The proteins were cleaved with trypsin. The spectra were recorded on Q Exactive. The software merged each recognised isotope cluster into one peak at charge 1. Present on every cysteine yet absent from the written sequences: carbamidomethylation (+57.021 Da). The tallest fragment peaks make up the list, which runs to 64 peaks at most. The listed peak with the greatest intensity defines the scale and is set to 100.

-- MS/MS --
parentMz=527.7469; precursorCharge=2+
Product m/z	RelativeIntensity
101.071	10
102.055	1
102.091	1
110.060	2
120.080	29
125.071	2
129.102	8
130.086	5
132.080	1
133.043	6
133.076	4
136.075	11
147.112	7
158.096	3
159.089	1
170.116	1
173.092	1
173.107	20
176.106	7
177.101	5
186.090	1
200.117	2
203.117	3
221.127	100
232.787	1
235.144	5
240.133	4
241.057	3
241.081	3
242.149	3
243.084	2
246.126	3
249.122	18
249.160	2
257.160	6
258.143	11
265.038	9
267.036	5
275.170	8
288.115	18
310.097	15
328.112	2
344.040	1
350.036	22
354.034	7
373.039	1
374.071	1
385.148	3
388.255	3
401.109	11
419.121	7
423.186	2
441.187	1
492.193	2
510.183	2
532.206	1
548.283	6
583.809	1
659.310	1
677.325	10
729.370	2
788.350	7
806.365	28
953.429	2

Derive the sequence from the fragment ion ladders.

Precursor record: m/z 527.7469 | charge 2+ | neutral mass 1053.479 Da.

y ladder as read from the C-terminus, with water plus a proton (19.018) as the base:
y1 147.112: +128.094 = K
y2 275.170: +128.058 = Q
y3 388.255: +113.085 = L/I
y4 548.283: +160.028 = C(+57.02)
y5 677.325: +129.042 = E
y6 806.365: +129.040 = E
y7 953.429: +147.064 = F
Difference between MH+ and the last y ion: 101.06 = T

The match is the peptide TFEECIQK. Its calculated mass is 1053.480 Da. The mass differences alone cannot distinguish L from I.

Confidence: near certain, 99%
Ions assigned: a2 = 221.13 | Imm-F = 120.08 | y6 = 806.37 | b2 = 249.12 | y2-NH3 = 258.14 | int(EEC-H2O) = 401.11 | Imm-Q = 101.07 | y5 = 677.33 | y2 = 275.17 | y1-H2O = 129.10 | int(EEC) = 419.12 | y1 = 147.11 | y6-H2O = 788.35 | y4 = 548.28 | y2-H2O = 257.16 | Imm-C(cam) = 133.04 | y1-NH3 = 130.09 | y3 = 388.26 | int(IQ) = 242.15 | y7 = 953.43 | int(EECI) = 532.21 | y5-H2O = 659.31 | Imm-E = 102.06